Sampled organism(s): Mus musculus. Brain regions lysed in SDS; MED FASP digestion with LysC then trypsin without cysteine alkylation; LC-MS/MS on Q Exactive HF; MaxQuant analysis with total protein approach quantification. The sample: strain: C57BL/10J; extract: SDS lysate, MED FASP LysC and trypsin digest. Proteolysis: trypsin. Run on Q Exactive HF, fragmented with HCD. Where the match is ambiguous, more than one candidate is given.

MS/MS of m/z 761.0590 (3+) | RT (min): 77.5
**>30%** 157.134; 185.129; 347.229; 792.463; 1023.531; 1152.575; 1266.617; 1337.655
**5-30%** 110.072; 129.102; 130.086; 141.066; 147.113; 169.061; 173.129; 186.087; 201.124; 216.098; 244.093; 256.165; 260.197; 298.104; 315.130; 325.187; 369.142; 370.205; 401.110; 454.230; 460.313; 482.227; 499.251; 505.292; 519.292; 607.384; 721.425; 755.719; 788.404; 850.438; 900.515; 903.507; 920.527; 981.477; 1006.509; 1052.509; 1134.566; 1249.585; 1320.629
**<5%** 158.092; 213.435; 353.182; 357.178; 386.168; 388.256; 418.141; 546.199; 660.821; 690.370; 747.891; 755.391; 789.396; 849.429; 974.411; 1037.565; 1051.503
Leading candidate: SLSTLRELHLNDNPMGDAGLK
ID confidence: fairly confident, 90%
Not ruled out: nothing close
Modifications: none | Calculated mass: 2280.1532 Da | Precursor error: +0.9 ppm | Matched intensity: 14% | Bond coverage: 8 of 20 | From protein: Ribonuclease inhibitor (Rnh1, Q91VI7) | Stretches of unproven order: S1-L2, S3-L8, L10-D12, P14-D17, A18-G19
Peaks accounted for:
y1: 147.11
y2: 260.20
y4: 388.26
y8: 788.40
b2: 201.12
b8: 900.52
b9: 1037.57
b9++: 519.29
b12++: 690.37
y1-H2O: 129.10
y1-NH3: 130.09
a2: 173.13
p-NH3+++: 755.39
imm. H: 110.07
p-NH3+++ iso1: 755.72